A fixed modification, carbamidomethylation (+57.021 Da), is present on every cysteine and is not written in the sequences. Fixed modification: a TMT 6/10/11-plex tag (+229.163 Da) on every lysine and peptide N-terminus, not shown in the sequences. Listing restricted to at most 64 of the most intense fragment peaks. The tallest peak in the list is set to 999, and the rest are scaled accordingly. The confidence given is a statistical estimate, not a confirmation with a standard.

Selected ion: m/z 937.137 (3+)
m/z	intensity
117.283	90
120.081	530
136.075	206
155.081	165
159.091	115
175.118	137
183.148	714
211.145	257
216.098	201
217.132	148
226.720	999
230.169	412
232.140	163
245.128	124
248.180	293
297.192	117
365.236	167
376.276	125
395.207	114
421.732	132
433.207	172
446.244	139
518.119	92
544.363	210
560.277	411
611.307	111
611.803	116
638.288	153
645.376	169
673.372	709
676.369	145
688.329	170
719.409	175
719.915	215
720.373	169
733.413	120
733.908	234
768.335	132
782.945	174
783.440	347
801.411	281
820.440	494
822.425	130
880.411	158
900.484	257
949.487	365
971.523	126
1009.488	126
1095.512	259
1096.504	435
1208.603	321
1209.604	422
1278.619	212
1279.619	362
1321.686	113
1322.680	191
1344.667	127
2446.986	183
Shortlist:
1. SENLFESQGGPIILSQIENEYGR - 99%
PTMs: only the fixed ones | Chemical formula: C120[13C]4H194N31[15N]O42 | Observed mass: 2808.389 Da | Residues the ladder does not order: S1-E2, S7-G10, P11-I12, S15-Q16, I17-E18, N19-E20
Assigned peaks: y1 (175.118) | y2 (232.140) | y3 (395.207) | y5 (638.288) | y7 (880.411) | y9 (1095.512) | y10 (1208.603) | y11 (1321.686) | b2 (446.244) | b3 (560.277) | b4 (673.372) | b5 (820.440) | b6 (949.487) | b10 (1278.619) | a4 (645.376) | F immonium (120.081) | Y immonium (136.075) | tag ion (230.169) | y10 iso1 (1209.604)

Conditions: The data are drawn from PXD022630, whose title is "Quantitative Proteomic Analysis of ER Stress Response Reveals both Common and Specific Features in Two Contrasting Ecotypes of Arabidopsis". Species sampled: Arabidopsis thaliana. Protein cleavage by trypsin. MS2 spectra: HCD, acquired on Q Exactive.